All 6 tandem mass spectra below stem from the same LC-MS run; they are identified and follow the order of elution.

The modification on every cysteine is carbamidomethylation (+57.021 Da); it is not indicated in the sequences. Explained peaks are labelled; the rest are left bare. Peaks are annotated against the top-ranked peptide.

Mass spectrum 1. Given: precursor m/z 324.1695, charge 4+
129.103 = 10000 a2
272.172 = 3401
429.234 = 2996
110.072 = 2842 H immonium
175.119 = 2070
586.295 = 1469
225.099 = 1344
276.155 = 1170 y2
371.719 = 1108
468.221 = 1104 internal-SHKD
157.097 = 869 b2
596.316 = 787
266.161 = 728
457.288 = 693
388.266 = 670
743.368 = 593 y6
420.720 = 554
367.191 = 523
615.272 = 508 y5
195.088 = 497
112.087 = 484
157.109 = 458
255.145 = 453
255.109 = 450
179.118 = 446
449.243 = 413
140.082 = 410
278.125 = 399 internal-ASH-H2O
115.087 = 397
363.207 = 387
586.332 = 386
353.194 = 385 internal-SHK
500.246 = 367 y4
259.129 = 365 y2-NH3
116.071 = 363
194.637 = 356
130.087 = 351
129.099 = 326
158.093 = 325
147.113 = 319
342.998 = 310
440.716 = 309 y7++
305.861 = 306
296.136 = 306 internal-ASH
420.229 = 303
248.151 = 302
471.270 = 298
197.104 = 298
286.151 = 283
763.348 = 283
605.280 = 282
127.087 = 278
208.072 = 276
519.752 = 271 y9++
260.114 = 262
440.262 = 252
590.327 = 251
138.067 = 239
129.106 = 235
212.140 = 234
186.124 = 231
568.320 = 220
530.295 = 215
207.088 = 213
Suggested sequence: VGVASHKDSHKE
Conf.: confident
Other possibilities: none found
Matched intensity: 40% | From protein: Protein S100-A8 (S100a8, P27005) | Taxon: Mus musculus | Residues the ladder does not order: V1-G2, A4-S5, S9-H10, K11-E12

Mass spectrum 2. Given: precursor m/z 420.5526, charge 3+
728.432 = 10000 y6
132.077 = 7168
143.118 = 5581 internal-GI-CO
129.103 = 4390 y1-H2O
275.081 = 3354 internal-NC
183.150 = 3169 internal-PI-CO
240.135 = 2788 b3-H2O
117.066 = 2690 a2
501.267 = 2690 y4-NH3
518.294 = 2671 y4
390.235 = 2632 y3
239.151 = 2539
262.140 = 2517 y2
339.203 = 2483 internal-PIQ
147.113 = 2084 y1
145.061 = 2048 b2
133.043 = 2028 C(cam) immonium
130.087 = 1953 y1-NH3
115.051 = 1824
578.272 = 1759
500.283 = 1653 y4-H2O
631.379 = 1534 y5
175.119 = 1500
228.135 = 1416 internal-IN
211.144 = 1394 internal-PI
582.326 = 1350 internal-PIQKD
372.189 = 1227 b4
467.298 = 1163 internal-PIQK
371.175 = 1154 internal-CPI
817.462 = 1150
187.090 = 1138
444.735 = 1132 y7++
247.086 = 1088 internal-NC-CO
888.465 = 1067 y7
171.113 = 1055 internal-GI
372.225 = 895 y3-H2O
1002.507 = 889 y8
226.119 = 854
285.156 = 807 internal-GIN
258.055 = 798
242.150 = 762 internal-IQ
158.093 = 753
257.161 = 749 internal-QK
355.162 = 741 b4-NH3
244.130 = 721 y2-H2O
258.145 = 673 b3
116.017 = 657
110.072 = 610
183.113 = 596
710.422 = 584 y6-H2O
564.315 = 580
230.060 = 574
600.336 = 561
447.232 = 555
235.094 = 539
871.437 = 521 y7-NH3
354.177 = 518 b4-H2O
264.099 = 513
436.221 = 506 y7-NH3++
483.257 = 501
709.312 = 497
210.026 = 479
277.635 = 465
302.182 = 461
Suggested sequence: SGINCPIQKDK
Conf.: confident
Other possibilities: none found
Matched intensity: 74% | From protein: NPC intracellular cholesterol transporter 2 (Npc2, Q9Z0J0) | Taxon: Mus musculus | Residues the ladder does not order: S1-G2

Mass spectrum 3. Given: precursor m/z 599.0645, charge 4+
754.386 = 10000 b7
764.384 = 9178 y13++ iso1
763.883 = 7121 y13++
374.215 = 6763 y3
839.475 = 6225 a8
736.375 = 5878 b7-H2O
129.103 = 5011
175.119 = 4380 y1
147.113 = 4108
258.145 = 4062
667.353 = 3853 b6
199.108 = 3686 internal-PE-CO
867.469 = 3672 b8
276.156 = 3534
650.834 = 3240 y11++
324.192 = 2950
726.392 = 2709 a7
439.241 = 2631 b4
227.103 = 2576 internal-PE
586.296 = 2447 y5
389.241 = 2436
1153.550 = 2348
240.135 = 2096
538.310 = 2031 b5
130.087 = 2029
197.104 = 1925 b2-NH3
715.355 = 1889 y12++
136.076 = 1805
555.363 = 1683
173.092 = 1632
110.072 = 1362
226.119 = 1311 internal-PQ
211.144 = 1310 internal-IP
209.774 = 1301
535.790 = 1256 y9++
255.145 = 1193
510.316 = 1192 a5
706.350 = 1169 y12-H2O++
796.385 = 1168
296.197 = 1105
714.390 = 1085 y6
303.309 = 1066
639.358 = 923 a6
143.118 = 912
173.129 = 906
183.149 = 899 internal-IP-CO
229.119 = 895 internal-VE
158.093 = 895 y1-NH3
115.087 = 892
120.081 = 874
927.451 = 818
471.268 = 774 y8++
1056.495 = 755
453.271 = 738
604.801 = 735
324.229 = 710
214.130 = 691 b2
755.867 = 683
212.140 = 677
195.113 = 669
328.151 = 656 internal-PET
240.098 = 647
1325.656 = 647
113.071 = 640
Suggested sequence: GRPQVESIPETEEARKPDQAR
Conf.: confident
Other possibilities: none found
Matched intensity: 64% | From protein: Epidermal growth factor receptor kinase substrate 8-like protein 1 (Eps8l1, Q8R5F8) | Taxon: Mus musculus | Residues the ladder does not order: G1-R2, P3-Q4, T11-E12, A14-R15, P17-D18, Q19-A20

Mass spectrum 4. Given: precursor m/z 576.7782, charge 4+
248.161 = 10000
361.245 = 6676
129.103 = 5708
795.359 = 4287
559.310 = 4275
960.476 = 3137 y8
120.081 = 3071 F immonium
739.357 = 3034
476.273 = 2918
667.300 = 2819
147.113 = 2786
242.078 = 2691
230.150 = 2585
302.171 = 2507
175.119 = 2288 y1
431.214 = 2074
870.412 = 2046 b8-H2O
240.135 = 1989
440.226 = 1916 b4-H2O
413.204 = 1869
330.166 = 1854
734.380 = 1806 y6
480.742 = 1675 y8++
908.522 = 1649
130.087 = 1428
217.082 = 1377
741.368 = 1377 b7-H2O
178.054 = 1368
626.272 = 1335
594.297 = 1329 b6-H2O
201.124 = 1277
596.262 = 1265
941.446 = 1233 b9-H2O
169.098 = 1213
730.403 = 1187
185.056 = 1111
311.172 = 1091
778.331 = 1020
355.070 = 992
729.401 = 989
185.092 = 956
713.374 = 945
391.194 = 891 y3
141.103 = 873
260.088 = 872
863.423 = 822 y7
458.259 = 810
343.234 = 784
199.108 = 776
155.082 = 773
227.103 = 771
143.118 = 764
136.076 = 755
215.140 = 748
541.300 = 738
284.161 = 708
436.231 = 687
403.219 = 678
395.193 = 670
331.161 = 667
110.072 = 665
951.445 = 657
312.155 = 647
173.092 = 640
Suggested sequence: ETARPGFEAVDGNPETNKSER
Conf.: fairly confident
Other possibilities: none found
Matched intensity: 19% | From protein: Golgi-specific brefeldin A-resistance guanine nucleotide exchange factor 1 (Gbf1, Q6DFZ1) | Taxon: Mus musculus | Residues the ladder does not order: E1-N13, T16-K18, S19-E20

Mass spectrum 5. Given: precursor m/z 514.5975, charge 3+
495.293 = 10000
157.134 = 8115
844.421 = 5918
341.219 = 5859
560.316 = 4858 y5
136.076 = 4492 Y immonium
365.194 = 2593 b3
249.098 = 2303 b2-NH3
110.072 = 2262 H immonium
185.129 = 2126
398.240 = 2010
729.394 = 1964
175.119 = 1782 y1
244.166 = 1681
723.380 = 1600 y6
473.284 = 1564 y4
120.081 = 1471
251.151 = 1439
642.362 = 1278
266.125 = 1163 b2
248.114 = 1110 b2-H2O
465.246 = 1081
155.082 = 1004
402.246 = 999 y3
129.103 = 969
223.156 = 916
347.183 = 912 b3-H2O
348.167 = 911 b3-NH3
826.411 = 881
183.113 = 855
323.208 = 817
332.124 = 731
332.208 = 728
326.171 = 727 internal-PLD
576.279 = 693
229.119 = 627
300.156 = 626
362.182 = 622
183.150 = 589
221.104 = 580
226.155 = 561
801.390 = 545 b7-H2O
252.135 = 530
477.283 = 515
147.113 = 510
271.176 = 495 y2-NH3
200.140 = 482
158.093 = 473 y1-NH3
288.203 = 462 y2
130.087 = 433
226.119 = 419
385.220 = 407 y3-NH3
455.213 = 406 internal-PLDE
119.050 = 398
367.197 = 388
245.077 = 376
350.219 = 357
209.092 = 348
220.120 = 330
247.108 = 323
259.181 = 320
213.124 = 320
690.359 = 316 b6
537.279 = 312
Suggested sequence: QHVPLDEYSANLR
Conf.: confident
Other possibilities: none found
Matched intensity: 33% | From protein: Isoamyl acetate-hydrolyzing esterase 1 homolog (Iah1, Q9DB29) | Taxon: Mus musculus | Residues the ladder does not order: Q1-H2, P4-D6
Likely also present: ALDSFPGPPK (2+, m/z 514.78): 147.11 y1 | 185.13 b2 | 244.17 y2 | 300.16 b3 | 341.22 y3 | 398.24 y4 | 495.29 y5 | 642.36 y6 | 729.39 y7 | 844.42 y8

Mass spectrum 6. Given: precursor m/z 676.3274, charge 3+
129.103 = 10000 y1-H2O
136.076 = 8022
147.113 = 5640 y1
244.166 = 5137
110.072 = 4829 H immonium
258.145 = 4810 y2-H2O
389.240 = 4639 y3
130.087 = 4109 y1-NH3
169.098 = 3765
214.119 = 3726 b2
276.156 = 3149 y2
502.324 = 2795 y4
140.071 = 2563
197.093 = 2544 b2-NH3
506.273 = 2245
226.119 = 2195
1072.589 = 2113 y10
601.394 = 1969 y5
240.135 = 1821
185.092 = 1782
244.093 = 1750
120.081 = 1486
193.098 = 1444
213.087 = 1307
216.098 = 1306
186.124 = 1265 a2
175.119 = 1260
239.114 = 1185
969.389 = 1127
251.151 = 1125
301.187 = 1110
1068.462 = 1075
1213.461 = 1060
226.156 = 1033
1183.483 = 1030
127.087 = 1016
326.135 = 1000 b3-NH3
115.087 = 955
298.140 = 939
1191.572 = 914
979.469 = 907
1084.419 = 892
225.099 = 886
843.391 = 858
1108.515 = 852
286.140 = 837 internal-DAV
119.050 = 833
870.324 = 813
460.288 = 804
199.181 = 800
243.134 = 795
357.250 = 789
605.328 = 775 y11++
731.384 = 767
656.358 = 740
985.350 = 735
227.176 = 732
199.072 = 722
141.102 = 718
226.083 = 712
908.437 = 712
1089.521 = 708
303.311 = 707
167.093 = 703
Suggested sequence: VNEDSGDTHGEDAVVILEK
Conf.: fairly confident
Other possibilities: none found
Matched intensity: 45% | From protein: m7GpppX diphosphatase (Dcps, Q9DAR7) | Taxon: Mus musculus | Residues the ladder does not order: V1-N2, E3-T8, G10-V14

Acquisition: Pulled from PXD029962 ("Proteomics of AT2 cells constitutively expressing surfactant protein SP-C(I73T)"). Sample: Mus musculus. Sample conditions: strain: C57BL/6J; material: isolated lung alveolar type 2 cells; genotype: wild type (WT/CreERT). The enzyme used for digestion was trypsin. The spectra come from Q Exactive HF, and fragmentation was by HCD.